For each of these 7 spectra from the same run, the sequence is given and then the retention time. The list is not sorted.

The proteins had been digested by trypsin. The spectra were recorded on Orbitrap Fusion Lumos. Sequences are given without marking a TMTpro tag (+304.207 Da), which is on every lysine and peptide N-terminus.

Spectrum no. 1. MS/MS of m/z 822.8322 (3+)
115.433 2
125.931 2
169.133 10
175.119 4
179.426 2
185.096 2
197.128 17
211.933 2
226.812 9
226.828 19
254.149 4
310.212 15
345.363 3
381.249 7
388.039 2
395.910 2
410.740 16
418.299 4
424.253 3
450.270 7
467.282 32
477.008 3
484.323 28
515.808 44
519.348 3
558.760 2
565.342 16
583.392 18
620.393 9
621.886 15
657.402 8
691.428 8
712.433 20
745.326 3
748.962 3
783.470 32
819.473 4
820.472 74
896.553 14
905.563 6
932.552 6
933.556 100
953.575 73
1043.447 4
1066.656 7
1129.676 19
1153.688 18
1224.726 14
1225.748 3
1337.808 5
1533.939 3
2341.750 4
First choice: LTTAELPVIASLGIAEVPVIR, probability 0.99
Labelled peaks:
115.433 2 ?
125.931 2 ?
169.133 10 internal PV-CO
175.119 4 y1+
179.426 2 ?
185.096 2 ?
197.128 17 internal PV
211.933 2 ?
226.812 9 ?
226.828 19 ?
254.149 4 ?
310.212 15 internal LPV
345.363 3 ?
381.249 7 internal PVIA
388.039 2 ?
395.910 2 ?
410.740 16 ?
418.299 4 b1+
424.253 3 ?
450.270 7 ?
467.282 32 ?
477.008 3 ?
484.323 28 y4+
515.808 44 ?
519.348 3 b2+
558.760 2 ?
565.342 16 ?
583.392 18 y5+
620.393 9 b3+
621.886 15 ?
657.402 8 ?
691.428 8 b4+
712.433 20 y6+
745.326 3 ?
748.962 3 ?
783.470 32 y7+
819.473 4 ?
820.472 74 b5+
896.553 14 y8+
905.563 6 a6+
932.552 6 ?
933.556 100 b6+
953.575 73 y9+
1043.447 4 ?
1066.656 7 y10+
1129.676 19 b8+
1153.688 18 y11+
1224.726 14 y12+
1225.748 3 ?
1337.808 5 y13+
1533.939 3 y15+
2341.750 4 ?
RT (min): 95.4

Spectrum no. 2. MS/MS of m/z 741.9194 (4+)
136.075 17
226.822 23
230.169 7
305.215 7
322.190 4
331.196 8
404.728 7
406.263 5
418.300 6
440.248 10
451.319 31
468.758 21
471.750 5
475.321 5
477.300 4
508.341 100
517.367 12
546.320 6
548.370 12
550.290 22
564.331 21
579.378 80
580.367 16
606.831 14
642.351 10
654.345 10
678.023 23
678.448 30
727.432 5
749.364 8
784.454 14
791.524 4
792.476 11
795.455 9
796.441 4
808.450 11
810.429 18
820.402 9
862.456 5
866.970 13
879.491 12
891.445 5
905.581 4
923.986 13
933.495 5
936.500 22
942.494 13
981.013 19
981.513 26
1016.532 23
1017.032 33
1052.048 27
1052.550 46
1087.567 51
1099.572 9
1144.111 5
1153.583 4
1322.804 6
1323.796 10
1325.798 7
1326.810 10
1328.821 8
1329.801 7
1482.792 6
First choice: TASPFAGYLAQAHINNAAAIVAGK, probability 0.99
Labelled peaks:
136.075 17 imm. Y
226.822 23 ?
230.169 7 ?
305.215 7 intact tag
322.190 4 internal AHI
331.196 8 ?
404.728 7 ?
406.263 5 b1+
418.300 6 ?
440.248 10 ?
451.319 31 y1+
468.758 21 ?
471.750 5 ?
475.321 5 ?
477.300 4 b2+
508.341 100 y2+
517.367 12 ?
546.320 6 b3-H2O+
548.370 12 ?
550.290 22 ?
564.331 21 b3+
579.378 80 y3+
580.367 16 ?
606.831 14 ?
642.351 10 ?
654.345 10 ?
678.023 23 ?
678.448 30 y4+
727.432 5 ?
749.364 8 ?
784.454 14 ?
791.524 4 y5+
792.476 11 ?
795.455 9 ?
796.441 4 ?
808.450 11 b5+
810.429 18 b13++
820.402 9 ?
862.456 5 ?
866.970 13 b14++
879.491 12 b6+
891.445 5 ?
905.581 4 ?
923.986 13 b15++
933.495 5 ?
936.500 22 ?
942.494 13 ?
981.013 19 b16++
981.513 26 b16++ isotope
1016.532 23 b17++
1017.032 33 b17++ isotope
1052.048 27 b18++
1052.550 46 b18++ isotope
1087.567 51 b19++
1099.572 9 b8+
1144.111 5 b20++
1153.583 4 ?
1322.804 6 ?
1323.796 10 ?
1325.798 7 ?
1326.810 10 ?
1328.821 8 ?
1329.801 7 ?
1482.792 6 b12+
RT (min): 83.4

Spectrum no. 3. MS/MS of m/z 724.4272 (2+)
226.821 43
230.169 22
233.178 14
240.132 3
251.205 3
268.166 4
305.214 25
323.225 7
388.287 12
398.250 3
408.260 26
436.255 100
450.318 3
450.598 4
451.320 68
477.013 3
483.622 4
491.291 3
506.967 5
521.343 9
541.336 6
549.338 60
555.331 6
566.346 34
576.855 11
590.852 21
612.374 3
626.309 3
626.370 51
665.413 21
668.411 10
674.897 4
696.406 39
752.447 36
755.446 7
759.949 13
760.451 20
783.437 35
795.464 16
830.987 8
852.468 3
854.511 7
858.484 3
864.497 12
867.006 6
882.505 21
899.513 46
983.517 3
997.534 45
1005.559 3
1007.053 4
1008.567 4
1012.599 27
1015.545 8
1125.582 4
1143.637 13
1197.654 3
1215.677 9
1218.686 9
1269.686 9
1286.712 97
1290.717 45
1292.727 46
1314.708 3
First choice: MIFSVDK, probability 0.99
Labelled peaks:
226.821 43 ?
230.169 22 ?
233.178 14 ?
240.132 3 ?
251.205 3 ?
268.166 4 ?
305.214 25 intact tag
323.225 7 ?
388.287 12 ?
398.250 3 ?
408.260 26 a1+
436.255 100 b1+
450.318 3 ?
450.598 4 ?
451.320 68 y1+
477.013 3 ?
483.622 4 ?
491.291 3 ?
506.967 5 ?
521.343 9 a2+
541.336 6 ?
549.338 60 b2+
555.331 6 ?
566.346 34 y2+
576.855 11 ?
590.852 21 ?
612.374 3 ?
626.309 3 ?
626.370 51 ?
665.413 21 y3+
668.411 10 a3+
674.897 4 ?
696.406 39 b3+
752.447 36 y4+
755.446 7 a4+
759.949 13 ?
760.451 20 ?
783.437 35 b4+
795.464 16 ?
830.987 8 ?
852.468 3 ?
854.511 7 a5+
858.484 3 ?
864.497 12 b5-H2O+
867.006 6 ?
882.505 21 b5+
899.513 46 y5+
983.517 3 ?
997.534 45 b6+
1005.559 3 ?
1007.053 4 ?
1008.567 4 ?
1012.599 27 y6+
1015.545 8 ?
1125.582 4 ?
1143.637 13 ?
1197.654 3 ?
1215.677 9 ?
1218.686 9 ?
1269.686 9 ?
1286.712 97 ?
1290.717 45 ?
1292.727 46 ?
1314.708 3 ?
RT (min): 75.7

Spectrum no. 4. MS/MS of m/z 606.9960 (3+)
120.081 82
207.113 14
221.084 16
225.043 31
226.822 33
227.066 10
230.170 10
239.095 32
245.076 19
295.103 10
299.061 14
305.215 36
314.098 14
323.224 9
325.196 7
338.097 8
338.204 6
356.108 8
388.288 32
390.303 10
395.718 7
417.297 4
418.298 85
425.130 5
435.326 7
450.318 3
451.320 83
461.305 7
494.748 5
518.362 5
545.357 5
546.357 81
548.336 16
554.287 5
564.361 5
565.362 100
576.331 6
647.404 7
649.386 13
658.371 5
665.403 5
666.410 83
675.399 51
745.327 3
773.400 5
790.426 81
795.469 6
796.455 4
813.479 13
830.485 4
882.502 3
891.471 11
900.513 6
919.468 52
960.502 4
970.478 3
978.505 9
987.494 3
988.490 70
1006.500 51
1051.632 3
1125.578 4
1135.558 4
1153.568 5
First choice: LQEDESFTNK, probability 0.99
Labelled peaks:
120.081 82 imm. F
207.113 14 ?
221.084 16 ?
225.043 31 ?
226.822 33 ?
227.066 10 internal ED-H2O
230.170 10 ?
239.095 32 ?
245.076 19 internal ED
295.103 10 ?
299.061 14 ?
305.215 36 intact tag
314.098 14 ?
323.224 9 ?
325.196 7 y3-NH3++
338.097 8 ?
338.204 6 ?
356.108 8 ?
388.288 32 ?
390.303 10 a1+
395.718 7 ?
417.297 4 ?
418.298 85 b1+
425.130 5 ?
435.326 7 ?
450.318 3 ?
451.320 83 y1+
461.305 7 ?
494.748 5 ?
518.362 5 a2+
545.357 5 ?
546.357 81 b2+
548.336 16 y2-NH3+
554.287 5 ?
564.361 5 ?
565.362 100 y2+
576.331 6 ?
647.404 7 a3+
649.386 13 y3-NH3+
658.371 5 b3-NH3+
665.403 5 ?
666.410 83 y3+
675.399 51 b3+
745.327 3 ?
773.400 5 b4-NH3+
790.426 81 b4+
795.469 6 y4-H2O+
796.455 4 y4-NH3+
813.479 13 y4+
830.485 4 ?
882.502 3 y5-H2O+
891.471 11 a5+
900.513 6 y5+
919.468 52 b5+
960.502 4 ?
970.478 3 ?
978.505 9 a6+
987.494 3 ?
988.490 70 b6-H2O+
1006.500 51 b6+
1051.632 3 ?
1125.578 4 a7+
1135.558 4 b7-H2O+
1153.568 5 b7+
RT (min): 57.3

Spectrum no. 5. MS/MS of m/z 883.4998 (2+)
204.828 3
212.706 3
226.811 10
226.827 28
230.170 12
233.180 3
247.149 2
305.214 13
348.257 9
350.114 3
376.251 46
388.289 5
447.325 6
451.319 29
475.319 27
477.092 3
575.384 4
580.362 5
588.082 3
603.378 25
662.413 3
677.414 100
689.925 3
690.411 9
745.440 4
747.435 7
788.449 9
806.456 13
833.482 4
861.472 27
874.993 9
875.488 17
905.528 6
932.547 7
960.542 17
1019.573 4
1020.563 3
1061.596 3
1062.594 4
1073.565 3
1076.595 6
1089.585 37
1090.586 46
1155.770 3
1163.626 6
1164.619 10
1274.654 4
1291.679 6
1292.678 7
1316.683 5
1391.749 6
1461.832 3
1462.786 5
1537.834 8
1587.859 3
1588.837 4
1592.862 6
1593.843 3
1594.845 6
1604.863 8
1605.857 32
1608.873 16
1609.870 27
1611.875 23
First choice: AVQSGNVEPEK, probability 0.99
Labelled peaks:
204.828 3 ?
212.706 3 ?
226.811 10 ?
226.827 28 ?
230.170 12 ?
233.180 3 ?
247.149 2 ?
305.214 13 intact tag
348.257 9 a1+
350.114 3 ?
376.251 46 b1+
388.289 5 ?
447.325 6 a2+
451.319 29 y1+
475.319 27 b2+
477.092 3 ?
575.384 4 a3+
580.362 5 y2+
588.082 3 ?
603.378 25 b3+
662.413 3 a4+
677.414 100 y3+
689.925 3 ?
690.411 9 b4+
745.440 4 ?
747.435 7 b5+
788.449 9 y4-H2O+
806.456 13 y4+
833.482 4 a6+
861.472 27 b6+
874.993 9 p-NH3++
875.488 17 p-NH3++ isotope
905.528 6 y5+
932.547 7 a7+
960.542 17 b7+
1019.573 4 y6+
1020.563 3 ?
1061.596 3 a8+
1062.594 4 a8+ isotope
1073.565 3 ?
1076.595 6 y7+
1089.585 37 b8+
1090.586 46 b8+ isotope
1155.770 3 ?
1163.626 6 y8+
1164.619 10 ?
1274.654 4 y9-NH3+
1291.679 6 y9+
1292.678 7 y9+ isotope
1316.683 5 ?
1391.749 6 ?
1461.832 3 ?
1462.786 5 ?
1537.834 8 ?
1587.859 3 ?
1588.837 4 ?
1592.862 6 ?
1593.843 3 ?
1594.845 6 ?
1604.863 8 ?
1605.857 32 ?
1608.873 16 ?
1609.870 27 ?
1611.875 23 ?
RT (min): 44.0

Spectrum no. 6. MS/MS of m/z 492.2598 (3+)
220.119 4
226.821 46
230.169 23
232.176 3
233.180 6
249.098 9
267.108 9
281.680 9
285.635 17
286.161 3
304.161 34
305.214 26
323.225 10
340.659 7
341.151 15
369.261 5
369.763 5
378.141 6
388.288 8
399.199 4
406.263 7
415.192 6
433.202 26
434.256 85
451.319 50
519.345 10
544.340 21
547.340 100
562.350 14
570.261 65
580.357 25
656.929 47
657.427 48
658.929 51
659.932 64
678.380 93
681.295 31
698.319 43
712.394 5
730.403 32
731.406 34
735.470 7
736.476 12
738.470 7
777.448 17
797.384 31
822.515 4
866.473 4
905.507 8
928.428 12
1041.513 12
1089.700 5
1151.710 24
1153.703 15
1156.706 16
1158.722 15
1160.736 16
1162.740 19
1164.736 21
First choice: ELMVQHEER, probability 0.99
Labelled peaks:
220.119 4 ?
226.821 46 ?
230.169 23 ?
232.176 3 ?
233.180 6 ?
249.098 9 internal HE-H2O
267.108 9 internal HE
281.680 9 ?
285.635 17 y4++
286.161 3 ?
304.161 34 y2+
305.214 26 intact tag
323.225 10 ?
340.659 7 y5-H2O++
341.151 15 y5-NH3++
369.261 5 ?
369.763 5 ?
378.141 6 ?
388.288 8 ?
399.199 4 y6++
406.263 7 a1+
415.192 6 y3-H2O+
433.202 26 y3+
434.256 85 b1+
451.319 50 ?
519.345 10 a2+
544.340 21 ?
547.340 100 b2+
562.350 14 ?
570.261 65 y4+
580.357 25 ?
656.929 47 ?
657.427 48 ?
658.929 51 ?
659.932 64 ?
678.380 93 b3+
681.295 31 y5-NH3+
698.319 43 y5+
712.394 5 ?
730.403 32 ?
731.406 34 ?
735.470 7 ?
736.476 12 ?
738.470 7 ?
777.448 17 b4+
797.384 31 y6+
822.515 4 ?
866.473 4 ?
905.507 8 b5+
928.428 12 y7+
1041.513 12 y8+
1089.700 5 ?
1151.710 24 ?
1153.703 15 ?
1156.706 16 ?
1158.722 15 ?
1160.736 16 ?
1162.740 19 ?
1164.736 21 ?
RT (min): 41.0

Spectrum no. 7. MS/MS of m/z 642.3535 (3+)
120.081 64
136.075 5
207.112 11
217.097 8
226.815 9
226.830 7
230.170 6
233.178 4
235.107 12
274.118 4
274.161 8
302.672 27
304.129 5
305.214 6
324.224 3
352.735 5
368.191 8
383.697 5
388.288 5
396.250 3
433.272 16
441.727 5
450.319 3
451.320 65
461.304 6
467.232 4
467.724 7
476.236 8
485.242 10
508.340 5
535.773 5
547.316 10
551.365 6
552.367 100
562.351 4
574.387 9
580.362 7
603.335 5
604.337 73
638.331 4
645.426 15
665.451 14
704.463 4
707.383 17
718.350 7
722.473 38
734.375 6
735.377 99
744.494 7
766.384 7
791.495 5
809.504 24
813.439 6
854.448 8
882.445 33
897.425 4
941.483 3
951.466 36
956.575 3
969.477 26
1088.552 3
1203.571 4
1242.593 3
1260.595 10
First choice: QNGMFSFSGLTK, probability 0.99
Labelled peaks:
120.081 64 imm. F
136.075 5 ?
207.112 11 internal FS-CO
217.097 8 internal FS-H2O
226.815 9 ?
226.830 7 ?
230.170 6 ?
233.178 4 ?
235.107 12 internal FS
274.118 4 ?
274.161 8 ?
302.672 27 ?
304.129 5 ?
305.214 6 intact tag
324.224 3 y3-H2O++
352.735 5 y4-H2O++
368.191 8 ?
383.697 5 ?
388.288 5 ?
396.250 3 y5-H2O++
433.272 16 b1+
441.727 5 ?
450.319 3 ?
451.320 65 y1+
461.304 6 ?
467.232 4 ?
467.724 7 ?
476.236 8 ?
485.242 10 ?
508.340 5 ?
535.773 5 ?
547.316 10 b2+
551.365 6 ?
552.367 100 y2+
562.351 4 ?
574.387 9 ?
580.362 7 ?
603.335 5 ?
604.337 73 b3+
638.331 4 ?
645.426 15 ?
665.451 14 y3+
704.463 4 y4-H2O+
707.383 17 a4+
718.350 7 b4-NH3+
722.473 38 y4+
734.375 6 ?
735.377 99 b4+
744.494 7 ?
766.384 7 ?
791.495 5 y5-H2O+
809.504 24 y5+
813.439 6 ?
854.448 8 a5+
882.445 33 b5+
897.425 4 ?
941.483 3 a6+
951.466 36 b6-H2O+
956.575 3 y6+
969.477 26 b6+
1088.552 3 ?
1203.571 4 b8+
1242.593 3 b9-H2O+
1260.595 10 b9+
RT (min): 80.7